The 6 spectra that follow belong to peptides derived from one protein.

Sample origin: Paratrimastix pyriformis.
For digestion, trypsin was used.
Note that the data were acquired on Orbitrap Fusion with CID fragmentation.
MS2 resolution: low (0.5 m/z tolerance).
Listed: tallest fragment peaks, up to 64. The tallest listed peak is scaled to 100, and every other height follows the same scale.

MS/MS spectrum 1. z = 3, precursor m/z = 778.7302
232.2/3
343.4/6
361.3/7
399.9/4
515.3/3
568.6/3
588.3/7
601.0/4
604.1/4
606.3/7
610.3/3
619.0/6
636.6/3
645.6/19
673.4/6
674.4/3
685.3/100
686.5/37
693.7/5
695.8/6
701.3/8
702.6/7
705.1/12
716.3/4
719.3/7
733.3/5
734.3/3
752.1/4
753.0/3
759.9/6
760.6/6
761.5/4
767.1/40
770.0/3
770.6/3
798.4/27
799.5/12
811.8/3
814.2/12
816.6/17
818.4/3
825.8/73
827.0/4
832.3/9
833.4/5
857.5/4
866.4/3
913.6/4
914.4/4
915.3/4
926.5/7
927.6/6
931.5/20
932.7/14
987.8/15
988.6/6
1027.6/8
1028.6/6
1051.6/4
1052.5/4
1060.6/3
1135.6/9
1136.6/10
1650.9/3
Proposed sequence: QSPQYEVVGFTATQIPNIEGR, probability 0.99
Explained peaks: 232.2 -> y2 | 361.3 -> y3 | 399.9 -> y7++ | 588.3 -> y5 | 619.0 -> b11++ | 645.6 -> b12-H2O++ | 685.3 -> y6 | 686.5 -> y6 iso1 | 702.6 -> y13++ | 705.1 -> b13++ | 716.3 -> b6-NH3 | 733.3 -> b6 | 734.3 -> b6 iso1 | 752.1 -> y14++ | 759.9 -> b14-H2O++ | 798.4 -> y7 | 799.5 -> y7 iso1 | 814.2 -> b7-H2O | 816.6 -> b15-H2O++ | 825.8 -> b15++ | 832.3 -> b7 | 833.4 -> b7 iso1 | 926.5 -> y8 | 931.5 -> b8 | 987.8 -> b18++ | 1027.6 -> y9 | 1028.6 -> y9 iso1 | 1135.6 -> b10

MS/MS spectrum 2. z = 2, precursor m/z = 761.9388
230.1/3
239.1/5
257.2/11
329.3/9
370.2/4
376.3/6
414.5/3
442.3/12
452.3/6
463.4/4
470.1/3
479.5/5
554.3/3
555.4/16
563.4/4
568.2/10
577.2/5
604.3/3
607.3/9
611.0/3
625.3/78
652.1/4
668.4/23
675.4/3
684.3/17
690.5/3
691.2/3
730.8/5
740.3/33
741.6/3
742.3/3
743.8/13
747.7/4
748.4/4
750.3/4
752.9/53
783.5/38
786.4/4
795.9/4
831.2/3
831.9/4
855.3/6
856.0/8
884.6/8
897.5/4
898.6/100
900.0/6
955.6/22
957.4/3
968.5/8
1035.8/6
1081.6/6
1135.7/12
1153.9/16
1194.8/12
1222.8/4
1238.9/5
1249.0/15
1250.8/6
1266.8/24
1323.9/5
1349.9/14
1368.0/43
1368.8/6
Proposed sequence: [+229.1629]-VLLIDDGPTLTH, probability 0.99
Explained peaks: 239.1 -> y2-H2O | 257.2 -> y2 | 329.3 -> b1 | 370.2 -> y3 | 414.5 -> a2 | 442.3 -> b2 | 555.4 -> b3 | 568.2 -> y5 | 607.3 -> y6-H2O | 625.3 -> y6 | 668.4 -> b4 | 740.3 -> y7 | 752.9 -> parent-H2O++ | 783.5 -> b5 | 855.3 -> y8 | 898.6 -> b6 | 955.6 -> b7 | 968.5 -> y9 | 1081.6 -> y10 | 1135.7 -> b9-H2O | 1153.9 -> b9 | 1194.8 -> y11 | 1266.8 -> b10 | 1349.9 -> b11-H2O | 1368.0 -> b11 | 1368.8 -> b11 iso1

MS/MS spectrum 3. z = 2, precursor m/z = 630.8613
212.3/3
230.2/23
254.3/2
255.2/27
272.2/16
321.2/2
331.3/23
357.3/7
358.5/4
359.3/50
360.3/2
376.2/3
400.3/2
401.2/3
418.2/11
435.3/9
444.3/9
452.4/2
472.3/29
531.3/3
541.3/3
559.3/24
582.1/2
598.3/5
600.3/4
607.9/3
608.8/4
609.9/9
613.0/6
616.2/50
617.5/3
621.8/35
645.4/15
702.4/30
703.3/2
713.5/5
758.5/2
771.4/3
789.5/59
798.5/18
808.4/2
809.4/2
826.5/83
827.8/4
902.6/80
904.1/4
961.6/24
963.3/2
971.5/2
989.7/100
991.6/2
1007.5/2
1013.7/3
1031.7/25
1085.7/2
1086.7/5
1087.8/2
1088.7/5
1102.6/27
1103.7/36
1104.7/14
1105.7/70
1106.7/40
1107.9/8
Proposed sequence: [+229.1629]-ELSGPLYPR, probability 0.99
Explained peaks: 255.2 -> y2-NH3 | 272.2 -> y2 | 331.3 -> a1 | 359.3 -> b1 | 360.3 -> b1 iso1 | 418.2 -> y3-NH3 | 435.3 -> y3 | 444.3 -> a2 | 472.3 -> b2 | 541.3 -> b3-H2O | 559.3 -> b3 | 598.3 -> b4-H2O | 621.8 -> parent-H2O++ | 645.4 -> y5 | 702.4 -> y6 | 703.3 -> y6 iso1 | 713.5 -> b5 | 771.4 -> y7-H2O | 789.5 -> y7 | 798.5 -> a6 | 826.5 -> b6 | 902.6 -> y8 | 961.6 -> a7 | 971.5 -> b7-H2O | 989.7 -> b7 | 1086.7 -> b8 | 1087.8 -> b8 iso1

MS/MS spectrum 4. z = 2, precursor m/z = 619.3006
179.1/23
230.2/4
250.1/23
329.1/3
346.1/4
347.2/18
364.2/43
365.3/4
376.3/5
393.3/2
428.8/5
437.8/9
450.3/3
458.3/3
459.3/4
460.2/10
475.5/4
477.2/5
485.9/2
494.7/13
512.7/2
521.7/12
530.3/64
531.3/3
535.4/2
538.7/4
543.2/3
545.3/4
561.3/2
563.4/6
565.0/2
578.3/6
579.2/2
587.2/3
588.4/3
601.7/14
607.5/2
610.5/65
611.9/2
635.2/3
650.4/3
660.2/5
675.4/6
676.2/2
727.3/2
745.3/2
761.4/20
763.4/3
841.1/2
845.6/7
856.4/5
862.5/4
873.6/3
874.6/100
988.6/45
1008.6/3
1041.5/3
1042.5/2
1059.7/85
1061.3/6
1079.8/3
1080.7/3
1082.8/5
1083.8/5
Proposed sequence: [+229.1629]-DLSDTINAC[+57.0215], probability 0.99
Explained peaks: 179.1 -> y1 | 250.1 -> y2 | 346.1 -> y3-H2O | 347.2 -> y3-NH3 | 364.2 -> y3 | 365.3 -> y3 iso1 | 458.3 -> b2 | 459.3 -> y4-H2O | 460.2 -> y4-NH3 | 477.2 -> y4 | 545.3 -> b3 | 561.3 -> y5-NH3 | 578.3 -> y5 | 579.2 -> y5 iso1 | 610.5 -> parent-H2O++ | 675.4 -> y6-H2O | 676.2 -> y6-H2O iso1 | 761.4 -> b5 | 763.4 -> y7-NH3 | 856.4 -> b6-H2O | 874.6 -> b6 | 988.6 -> b7 | 1041.5 -> b8-H2O | 1059.7 -> b8

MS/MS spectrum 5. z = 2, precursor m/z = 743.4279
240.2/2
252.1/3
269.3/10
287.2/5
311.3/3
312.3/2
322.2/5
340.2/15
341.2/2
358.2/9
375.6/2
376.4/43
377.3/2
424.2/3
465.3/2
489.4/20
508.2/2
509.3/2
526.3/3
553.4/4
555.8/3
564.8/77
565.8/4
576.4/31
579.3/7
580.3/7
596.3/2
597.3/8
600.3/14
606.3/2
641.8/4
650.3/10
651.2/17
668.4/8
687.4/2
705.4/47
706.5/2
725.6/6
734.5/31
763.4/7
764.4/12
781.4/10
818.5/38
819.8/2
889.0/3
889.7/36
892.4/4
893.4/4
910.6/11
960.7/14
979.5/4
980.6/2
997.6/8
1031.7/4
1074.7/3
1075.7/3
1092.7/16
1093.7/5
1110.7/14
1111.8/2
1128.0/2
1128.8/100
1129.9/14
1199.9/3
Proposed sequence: ANTAPAAAIESIK[+229.1629], probability 0.99
Explained peaks: 269.3 -> b3-H2O | 287.2 -> b3 | 340.2 -> b4-H2O | 358.2 -> b4 | 376.4 -> y1 | 377.3 -> y1 iso1 | 489.4 -> y2 | 508.2 -> b6-H2O | 509.3 -> b6-NH3 | 526.3 -> b6 | 564.8 -> y9++ | 576.4 -> y3 | 579.3 -> b7-H2O | 597.3 -> b7 | 600.3 -> y10++ | 650.3 -> b8-H2O | 651.2 -> y11++ or b8-NH3 | 668.4 -> b8 | 705.4 -> y4 | 706.5 -> y4 iso1 | 734.5 -> parent-H2O++ | 764.4 -> b9-NH3 | 781.4 -> b9 | 818.5 -> y5 | 889.7 -> y6 | 893.4 -> b10-NH3 | 910.6 -> b10 | 960.7 -> y7 | 979.5 -> b11-H2O | 997.6 -> b11 | 1031.7 -> y8 | 1092.7 -> b12-H2O | 1110.7 -> b12 | 1128.8 -> y9 | 1129.9 -> y9 iso1 | 1199.9 -> y10

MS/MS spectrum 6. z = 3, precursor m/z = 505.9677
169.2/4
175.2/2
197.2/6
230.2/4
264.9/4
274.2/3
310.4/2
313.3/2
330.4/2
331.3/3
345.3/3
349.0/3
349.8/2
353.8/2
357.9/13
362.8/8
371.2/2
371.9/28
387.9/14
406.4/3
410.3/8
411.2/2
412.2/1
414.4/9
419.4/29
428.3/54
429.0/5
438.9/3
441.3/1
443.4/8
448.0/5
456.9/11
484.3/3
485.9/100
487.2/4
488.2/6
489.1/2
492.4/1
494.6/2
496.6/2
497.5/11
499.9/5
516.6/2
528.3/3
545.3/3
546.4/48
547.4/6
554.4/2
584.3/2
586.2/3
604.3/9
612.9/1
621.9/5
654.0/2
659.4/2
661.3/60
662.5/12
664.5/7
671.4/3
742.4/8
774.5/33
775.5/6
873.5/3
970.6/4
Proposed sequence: STK[+229.1629]PVIGVC[+57.0215]AVR, probability 0.99
Explained peaks: 175.2 -> y1 | 274.2 -> y2 | 331.3 -> y6++ | 345.3 -> y3 | 362.8 -> b5-H2O++ | 371.9 -> b5++ | 387.9 -> y7++ | 419.4 -> b6-H2O++ | 428.3 -> b6++ | 456.9 -> b7++ | 485.9 -> y9++ | 487.2 -> y4-H2O | 488.2 -> y4-NH3 | 489.1 -> y4-NH3 iso1 | 497.5 -> b8-H2O++ | 528.3 -> b3-H2O | 546.4 -> b3 | 547.4 -> b3 iso1 | 604.3 -> y5 | 621.9 -> b10++ | 661.3 -> y6 | 664.5 -> y10++ | 671.4 -> b11++ | 742.4 -> b5 | 774.5 -> y7 | 775.5 -> y7 iso1 | 873.5 -> y8 | 970.6 -> y9

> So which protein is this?
Cobalamin synthesis protein P47K (PAPYR_6463, A0ABQ8UME8).

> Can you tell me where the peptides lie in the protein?
QSPQYEVVGFTATQIPNIEGR (586-606), ELSGPLYPR (611-619), STKPVIGVCAVR (679-690), ANTAPAAAIESIK (832-844), VLLIDDGPTLTH (876-887), DLSDTINAC (944-952).

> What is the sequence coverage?
Of the 1007 residues in the protein, the peptides cover 76, or 8%.